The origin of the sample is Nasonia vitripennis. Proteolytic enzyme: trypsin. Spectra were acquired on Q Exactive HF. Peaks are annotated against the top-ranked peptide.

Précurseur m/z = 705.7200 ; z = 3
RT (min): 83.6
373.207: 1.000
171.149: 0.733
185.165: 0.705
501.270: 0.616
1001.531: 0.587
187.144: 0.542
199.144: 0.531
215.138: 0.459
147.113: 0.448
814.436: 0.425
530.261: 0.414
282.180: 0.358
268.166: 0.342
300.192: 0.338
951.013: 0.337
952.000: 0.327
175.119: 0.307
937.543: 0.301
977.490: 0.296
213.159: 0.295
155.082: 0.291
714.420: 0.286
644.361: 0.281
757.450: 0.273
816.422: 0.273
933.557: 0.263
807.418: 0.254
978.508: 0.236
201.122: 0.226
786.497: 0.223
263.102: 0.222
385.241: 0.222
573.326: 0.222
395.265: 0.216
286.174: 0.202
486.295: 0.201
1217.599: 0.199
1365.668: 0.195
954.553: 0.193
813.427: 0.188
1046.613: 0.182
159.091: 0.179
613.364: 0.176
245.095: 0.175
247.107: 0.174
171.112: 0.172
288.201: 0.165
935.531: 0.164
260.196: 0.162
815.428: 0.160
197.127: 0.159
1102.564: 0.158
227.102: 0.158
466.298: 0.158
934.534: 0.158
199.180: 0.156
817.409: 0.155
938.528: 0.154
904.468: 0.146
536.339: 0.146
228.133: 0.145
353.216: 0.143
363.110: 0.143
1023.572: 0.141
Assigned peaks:
m/z 147.113: y1
m/z 373.207: y3
m/z 486.295: y4
m/z 573.326: y5
m/z 644.361: y6
m/z 757.450: y7
m/z 904.468: y8
m/z 1001.531: y9
m/z 501.270: y9(2+)
m/z 1102.564: y10
m/z 1217.599: y11
m/z 816.422: y15(2+)
m/z 199.144: b2
m/z 300.192: b3
m/z 807.418: y15-18(2+)
m/z 282.180: b3-18
m/z 395.265: b4-18
m/z 466.298: b5-18
m/z 171.149: a2
m/z 268.166: internal PGL
m/z 286.174: internal TIA
m/z 385.241: internal VTIA
m/z 530.261: internal PGLFD
Ranking:
1. VVTIAPGLFDTPM[Oxidation]LASLPEK, probability 99%
Elemental formula: C97H159N21O29S
Theoretical neutral mass: 2114.1333 Da
Precursor error: +2.3 ppm
Bonds covered: 13 of 19
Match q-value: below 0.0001
Protein: 3-hydroxyacyl-CoA dehydrogenase type-2 (100114736, A0A7M7G9I7)
Protein positions: 187-206
Species: Nasonia vitripennis
Neutral mass: 2114.138 Da